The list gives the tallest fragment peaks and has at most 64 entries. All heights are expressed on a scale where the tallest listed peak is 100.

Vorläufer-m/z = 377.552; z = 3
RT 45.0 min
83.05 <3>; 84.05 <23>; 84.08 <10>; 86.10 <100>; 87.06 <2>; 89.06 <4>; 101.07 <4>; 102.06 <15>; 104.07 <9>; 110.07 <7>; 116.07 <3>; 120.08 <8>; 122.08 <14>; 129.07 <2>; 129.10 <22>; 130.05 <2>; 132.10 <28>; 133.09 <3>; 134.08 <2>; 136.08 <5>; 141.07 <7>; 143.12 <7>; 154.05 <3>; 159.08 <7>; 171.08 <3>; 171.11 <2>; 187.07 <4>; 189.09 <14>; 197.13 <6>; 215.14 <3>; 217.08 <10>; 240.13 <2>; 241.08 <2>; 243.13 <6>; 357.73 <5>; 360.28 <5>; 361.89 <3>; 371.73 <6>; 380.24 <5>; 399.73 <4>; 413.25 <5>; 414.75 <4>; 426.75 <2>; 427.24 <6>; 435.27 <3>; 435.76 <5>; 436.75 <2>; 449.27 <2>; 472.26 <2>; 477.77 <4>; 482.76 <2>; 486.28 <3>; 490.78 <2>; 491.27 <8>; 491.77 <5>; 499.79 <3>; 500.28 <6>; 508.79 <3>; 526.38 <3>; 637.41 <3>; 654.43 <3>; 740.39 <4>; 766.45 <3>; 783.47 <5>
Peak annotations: 132.10 is y1 +L, 217.08 is b2 +SE, 371.73 is b7²⁺, 435.76 is b8²⁺ +Q, 500.28 is b9²⁺ +E, 243.13 is y2-H2O, 426.75 is b8-H2O²⁺, 427.24 is b8-NH3²⁺, 491.27 is b9-H2O²⁺, 491.77 is b9-NH3²⁺, 189.09 is a2, 143.12 is int(GI-CO), 171.11 is int(GI), 84.05 is imm(E-H2O), 84.08 is imm(K-NH3), 86.10 is imm(L/I), 101.07 is imm(Q), 102.06 is imm(E)
Shortlist: {"SEKKVGIQEL": 0.90}
Modifications: none | Theoretical neutral mass: 1129.6343 Da | Share of listed intensity explained: 56% | Cleavages seen: 4 of 9 | Protein: Ribosome production factor 1 (RPF1, Q9H9Y2) | Residues: 299-308 | Precursor neutral mass: 1129.634 Da | Residues the ladder does not order: S1-E2, K3-I7

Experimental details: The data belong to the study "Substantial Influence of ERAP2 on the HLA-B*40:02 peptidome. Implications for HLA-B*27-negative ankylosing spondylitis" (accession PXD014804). This sample is of Homo sapiens origin. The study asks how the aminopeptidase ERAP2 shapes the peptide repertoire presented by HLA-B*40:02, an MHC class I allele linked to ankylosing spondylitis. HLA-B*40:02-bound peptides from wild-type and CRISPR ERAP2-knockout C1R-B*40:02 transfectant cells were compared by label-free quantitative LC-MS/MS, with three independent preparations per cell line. Sample details: strain: HMy2.C1R transfected with HLA-B*40:02; material: B lymphoblastoid cells; extract: HLA class I-bound peptides (W6/32 immunoaffinity, acid elution). These peptides were analyzed without prior protease digestion. Peptides were fragmented with HCD and the spectra were recorded on Q Exactive.